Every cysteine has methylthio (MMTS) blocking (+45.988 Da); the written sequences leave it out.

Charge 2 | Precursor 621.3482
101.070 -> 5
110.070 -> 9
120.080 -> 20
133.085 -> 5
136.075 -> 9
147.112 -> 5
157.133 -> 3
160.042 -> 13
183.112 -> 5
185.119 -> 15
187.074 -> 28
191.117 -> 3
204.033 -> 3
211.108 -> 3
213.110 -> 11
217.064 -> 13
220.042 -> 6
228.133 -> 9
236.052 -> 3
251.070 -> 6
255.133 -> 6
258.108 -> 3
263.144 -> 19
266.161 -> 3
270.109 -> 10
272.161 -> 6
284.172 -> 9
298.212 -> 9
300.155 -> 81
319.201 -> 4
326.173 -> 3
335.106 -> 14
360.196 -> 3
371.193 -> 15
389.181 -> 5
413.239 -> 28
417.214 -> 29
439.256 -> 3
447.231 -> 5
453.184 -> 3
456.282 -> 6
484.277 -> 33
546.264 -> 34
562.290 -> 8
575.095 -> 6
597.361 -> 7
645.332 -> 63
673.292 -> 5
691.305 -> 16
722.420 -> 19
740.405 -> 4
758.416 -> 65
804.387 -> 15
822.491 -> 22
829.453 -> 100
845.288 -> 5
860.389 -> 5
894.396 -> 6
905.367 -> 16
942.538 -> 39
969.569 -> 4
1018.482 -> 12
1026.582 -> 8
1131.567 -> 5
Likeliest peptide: DALLAIVEGNRA
Confidence: near certain, 99%
Calculated monoisotopic mass: 1240.6776 Da | Intensity explained: 54% | Backbone bonds with an ion: 7 of 11 | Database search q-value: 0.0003 | Taxon: Heligmosomoides polygyrus
What each peak is: b2 at 187.074, a3 at 272.161, internal-ALL at 298.212, b3 at 300.155, y3 at 360.196, b4 at 413.239, a5 at 456.282, b5 at 484.277, y5 at 546.264, b6 at 597.361, y6 at 645.332, y7-H2O at 740.405, y7 at 758.416, y8 at 829.453, y9 at 942.538

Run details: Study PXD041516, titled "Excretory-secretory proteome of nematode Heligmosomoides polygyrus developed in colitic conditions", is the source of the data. The sample under study is from Heligmosomoides polygyrus bakeri. The study compares the excretory-secretory proteins of Heligmosomoides polygyrus bakeri fourth-stage larvae, males and females, that developed in mice with dextran sulphate sodium-induced colitis or in untreated control mice. Larvae were collected six days after infection, cultured by sex, and their secreted proteins identified by LC-MS/MS. The sample: material: excretory-secretory products; time: L4 stage (6 days post infection). Digestion protease: trypsin. Mass spectrometer: LTQ Orbitrap Elite.